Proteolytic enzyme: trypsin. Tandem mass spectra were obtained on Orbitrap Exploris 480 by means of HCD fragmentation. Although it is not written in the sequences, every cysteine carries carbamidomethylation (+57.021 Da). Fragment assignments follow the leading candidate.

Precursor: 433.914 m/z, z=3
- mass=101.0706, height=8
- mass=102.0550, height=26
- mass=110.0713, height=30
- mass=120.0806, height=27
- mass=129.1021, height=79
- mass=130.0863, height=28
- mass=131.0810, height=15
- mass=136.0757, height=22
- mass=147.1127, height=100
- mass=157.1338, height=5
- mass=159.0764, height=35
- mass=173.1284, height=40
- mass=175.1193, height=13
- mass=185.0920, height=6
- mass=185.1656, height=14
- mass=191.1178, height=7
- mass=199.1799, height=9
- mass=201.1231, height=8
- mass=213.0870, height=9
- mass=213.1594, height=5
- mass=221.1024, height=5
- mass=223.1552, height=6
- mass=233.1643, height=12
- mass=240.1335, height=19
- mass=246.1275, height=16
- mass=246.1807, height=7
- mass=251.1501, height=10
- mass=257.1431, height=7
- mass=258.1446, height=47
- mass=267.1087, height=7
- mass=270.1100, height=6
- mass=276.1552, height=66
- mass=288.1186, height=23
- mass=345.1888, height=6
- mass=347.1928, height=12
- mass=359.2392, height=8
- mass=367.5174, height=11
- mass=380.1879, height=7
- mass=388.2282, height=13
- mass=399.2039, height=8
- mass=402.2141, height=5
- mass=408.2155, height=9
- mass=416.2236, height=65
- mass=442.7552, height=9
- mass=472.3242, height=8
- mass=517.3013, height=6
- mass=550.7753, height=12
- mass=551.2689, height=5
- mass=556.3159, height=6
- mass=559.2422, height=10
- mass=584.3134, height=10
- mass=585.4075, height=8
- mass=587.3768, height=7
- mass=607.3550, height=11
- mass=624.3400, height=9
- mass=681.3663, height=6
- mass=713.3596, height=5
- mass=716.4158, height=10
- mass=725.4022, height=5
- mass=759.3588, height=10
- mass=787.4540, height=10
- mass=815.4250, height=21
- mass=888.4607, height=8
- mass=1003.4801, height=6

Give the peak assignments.
ion	m/z
y1	147.1127
y2	246.1807
y3++	173.1284
y5	587.3768
y6	716.4158
y7	787.4540
y8++	442.7552
b3	345.1888
b4	416.2236
b5++	257.1431
b6	584.3134
b7	713.3596
y1-H2O	129.1021
y1-NH3	130.0863
b4-NH3	399.2039
a4	388.2282
a6	556.3159
APA internal	240.1335
immonium E	102.0550

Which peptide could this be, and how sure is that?
RTSAPAEEIVVK
Est. probability: 99%
Alternatives: n/a

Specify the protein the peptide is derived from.
Vitellogenin II (BILFYP9_01217, A0A6N2STM0, Bacteroides intestinalis), residues 44 to 55 (shared; other genes: 6).